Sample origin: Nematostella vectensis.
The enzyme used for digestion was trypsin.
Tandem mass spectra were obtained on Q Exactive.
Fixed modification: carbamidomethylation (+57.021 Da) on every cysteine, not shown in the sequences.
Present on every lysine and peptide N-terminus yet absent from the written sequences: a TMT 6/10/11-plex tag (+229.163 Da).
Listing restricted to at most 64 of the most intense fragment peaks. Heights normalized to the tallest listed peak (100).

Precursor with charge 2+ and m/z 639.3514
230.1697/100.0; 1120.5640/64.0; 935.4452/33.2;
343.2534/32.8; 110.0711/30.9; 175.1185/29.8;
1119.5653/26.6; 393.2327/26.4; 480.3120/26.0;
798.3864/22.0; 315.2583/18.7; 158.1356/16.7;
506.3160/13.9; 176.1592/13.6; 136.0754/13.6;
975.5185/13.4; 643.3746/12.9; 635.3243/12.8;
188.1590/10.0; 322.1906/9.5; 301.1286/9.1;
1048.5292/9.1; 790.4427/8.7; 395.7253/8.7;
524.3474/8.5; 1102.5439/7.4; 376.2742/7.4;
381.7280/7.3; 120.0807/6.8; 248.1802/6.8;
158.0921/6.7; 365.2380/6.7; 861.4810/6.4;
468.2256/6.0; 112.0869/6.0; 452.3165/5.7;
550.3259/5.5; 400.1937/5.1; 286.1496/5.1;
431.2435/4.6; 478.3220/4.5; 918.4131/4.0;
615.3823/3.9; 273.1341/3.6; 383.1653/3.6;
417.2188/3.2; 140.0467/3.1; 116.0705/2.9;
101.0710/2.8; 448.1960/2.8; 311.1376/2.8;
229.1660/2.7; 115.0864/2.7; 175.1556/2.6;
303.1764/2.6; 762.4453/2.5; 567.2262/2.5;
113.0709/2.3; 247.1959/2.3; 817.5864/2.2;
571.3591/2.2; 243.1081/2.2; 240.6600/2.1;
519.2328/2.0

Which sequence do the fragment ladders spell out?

Precursor: m/z 639.3514; charge: 2+; neutral mass: 1276.688 Da.

y ions read from the C-terminal end; the starting point is water plus a proton (19.018):
y1 175.1185: +156.1007 = R
y2 303.1764: +128.0579 = Q
y3 417.2188: +114.0424 = N
y5 635.3243: +218.1055 = maybe A + F; order not shown
y6 798.3864: +163.0621 = Y
y7 935.4452: +137.0588 = H
Whole peptide (MH+) minus the last y ion: 342.25 = L/I with the terminal +229.16

Reading from the N-terminal end, the b series starts at a proton (1.007):
b1 343.2534: +342.2461 = L/I with the terminal +229.16
b2 480.3120: +137.0586 = H
b3 643.3746: +163.0626 = Y
b4 790.4427: +147.0681 = F
b5 861.4810: +71.0383 = A
b6 975.5185: +114.0375 = N
Whole peptide (MH+, less water) minus the last b ion: 284.17 = maybe Q + R; order not shown

The peptide in the match is LHYFANQR, at 1276.688 Da by calculation. The mass differences alone cannot distinguish L from I.

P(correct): 99%
Ion assignments: whole tag at 230.1697 | y7+ at 935.4452 | b1+ at 343.2534 | imm(H) at 110.0711 | y1+ at 175.1185 | b2+ at 480.3120 | y6+ at 798.3864 | a1+ at 315.2583 | imm(Y) at 136.0754 | b6+ at 975.5185 | b3+ at 643.3746 | y5+ at 635.3243 | internal HY at 301.1286 | b4+ at 790.4427 | b4++ at 395.7253 | imm(F) at 120.0807 | y1-NH3+ at 158.0921 | b5+ at 861.4810 | y7++ at 468.2256 | imm(R-NH3) at 112.0869 | a2+ at 452.3165 | y3-NH3+ at 400.1937 | y2-NH3+ at 286.1496 | b5++ at 431.2435 | y7-NH3+ at 918.4131 | a3+ at 615.3823 | internal HY-CO at 273.1341 | y3+ at 417.2188 | imm(Q) at 101.0710 | internal HYF at 448.1960 | internal YF at 311.1376 | y2+ at 303.1764 | a4+ at 762.4453 | internal NQ at 243.1081 | internal HYFA at 519.2328